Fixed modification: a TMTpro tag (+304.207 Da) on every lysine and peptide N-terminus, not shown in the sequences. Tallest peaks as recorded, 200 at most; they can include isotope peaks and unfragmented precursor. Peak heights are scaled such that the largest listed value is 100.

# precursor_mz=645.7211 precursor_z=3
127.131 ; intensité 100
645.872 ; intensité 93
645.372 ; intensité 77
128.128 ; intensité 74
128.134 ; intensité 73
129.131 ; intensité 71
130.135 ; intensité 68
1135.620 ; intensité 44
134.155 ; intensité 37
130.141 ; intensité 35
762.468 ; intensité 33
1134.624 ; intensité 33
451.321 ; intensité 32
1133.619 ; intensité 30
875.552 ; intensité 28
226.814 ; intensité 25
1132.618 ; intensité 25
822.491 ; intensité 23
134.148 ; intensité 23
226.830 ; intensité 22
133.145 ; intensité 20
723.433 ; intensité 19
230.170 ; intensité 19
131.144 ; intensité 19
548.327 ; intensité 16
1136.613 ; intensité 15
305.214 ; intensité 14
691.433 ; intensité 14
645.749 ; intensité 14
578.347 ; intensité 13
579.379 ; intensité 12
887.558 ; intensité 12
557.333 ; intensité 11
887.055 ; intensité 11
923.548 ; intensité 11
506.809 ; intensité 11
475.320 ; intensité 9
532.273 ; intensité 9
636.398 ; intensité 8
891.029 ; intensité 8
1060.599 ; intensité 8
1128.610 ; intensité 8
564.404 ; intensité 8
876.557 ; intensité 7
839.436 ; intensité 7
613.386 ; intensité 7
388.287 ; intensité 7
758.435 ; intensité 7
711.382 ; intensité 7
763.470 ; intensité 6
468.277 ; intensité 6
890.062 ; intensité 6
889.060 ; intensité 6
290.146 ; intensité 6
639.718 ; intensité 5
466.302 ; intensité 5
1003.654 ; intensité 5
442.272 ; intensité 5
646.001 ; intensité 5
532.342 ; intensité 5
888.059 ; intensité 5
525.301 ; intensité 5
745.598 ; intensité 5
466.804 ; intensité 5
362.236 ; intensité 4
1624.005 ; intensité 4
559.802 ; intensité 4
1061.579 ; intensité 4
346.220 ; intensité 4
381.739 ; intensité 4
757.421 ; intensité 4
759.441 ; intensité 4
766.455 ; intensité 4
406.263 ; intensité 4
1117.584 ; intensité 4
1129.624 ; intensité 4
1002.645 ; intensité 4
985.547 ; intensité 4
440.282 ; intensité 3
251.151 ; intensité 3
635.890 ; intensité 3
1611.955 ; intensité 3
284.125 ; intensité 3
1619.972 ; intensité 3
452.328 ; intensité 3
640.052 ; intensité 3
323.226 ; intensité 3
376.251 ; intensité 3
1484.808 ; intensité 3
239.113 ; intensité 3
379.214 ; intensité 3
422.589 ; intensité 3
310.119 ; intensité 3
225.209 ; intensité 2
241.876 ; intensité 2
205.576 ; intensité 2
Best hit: TTALALHTVSGQK
Certainty: secure
Mods: only the fixed ones
Formula: C73[13C]14H149N19[15N]4O25
Identified fragments: y1 at 451.321, y2 at 579.379, y3 at 636.398, y4 at 723.433, y6 at 923.548, y7 at 1060.599, b1 at 406.263, b3 at 578.347, b4 at 691.433, b5 at 762.468, b6 at 875.552, b7²⁺ at 506.809, b8²⁺ at 557.333, b8-H2O²⁺ at 548.327, p-H2O³⁺ at 639.718, intact tag at 305.214, tag reporter at 127.131, tag reporter at 128.128, tag reporter at 128.134, tag reporter at 129.131, tag reporter at 130.135, tag reporter at 130.141, tag reporter at 131.144, tag reporter at 133.145, tag reporter at 134.148, tag reporter at 134.155, y1 13C at 452.328, p-H2O³⁺ 13C at 640.052, b5 13C at 763.470, b6 13C at 876.557

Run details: The digesting enzyme was trypsin. Instrument = Orbitrap Fusion Lumos.